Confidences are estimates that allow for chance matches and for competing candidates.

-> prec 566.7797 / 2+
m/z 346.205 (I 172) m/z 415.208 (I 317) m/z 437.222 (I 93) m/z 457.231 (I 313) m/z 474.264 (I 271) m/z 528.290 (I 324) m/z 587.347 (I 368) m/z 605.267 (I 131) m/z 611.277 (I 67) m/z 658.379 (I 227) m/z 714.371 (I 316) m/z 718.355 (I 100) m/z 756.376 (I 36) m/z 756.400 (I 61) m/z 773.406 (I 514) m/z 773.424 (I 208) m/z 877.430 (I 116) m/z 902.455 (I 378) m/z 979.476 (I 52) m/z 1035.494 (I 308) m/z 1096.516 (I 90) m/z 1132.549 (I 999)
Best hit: PGTYWIHMK
Match probability: 0.99
Calculated mass: 1131.5535 Da
Precursor error: -7.7 ppm
Share of listed intensity explained: 50%
Bond coverage: 5 of 8
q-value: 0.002
Termini: one end was not made by the enzyme
Order not shown by the fragments: G2-T3, H7-K9
Labelled peaks: {"y3+": 415.208, "y4+": 528.290, "y5+": 714.371, "y6+": 877.430, "y8+": 1035.494, "b5+": 605.267, "b6+": 718.355, "precursor+": 1132.549, "WIH internal": 437.222}

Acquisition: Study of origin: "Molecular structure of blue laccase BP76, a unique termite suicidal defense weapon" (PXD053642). The sample was obtained from Neocapritermes taracua. The study determines the structure of the native blue laccase BP76 that termite workers store externally for suicidal colony defence. A single LC-MS/MS run of digested purified protein was used to characterise the modification product of a K189–C292 crosslink and to confirm suspected sequence mutations. The sample: material: purified blue laccase BP76 protein; extract: LysC and trypsin digest. Peptides were produced with trypsin as the protease. Measurements were performed with timsTOF SCP as the instrument.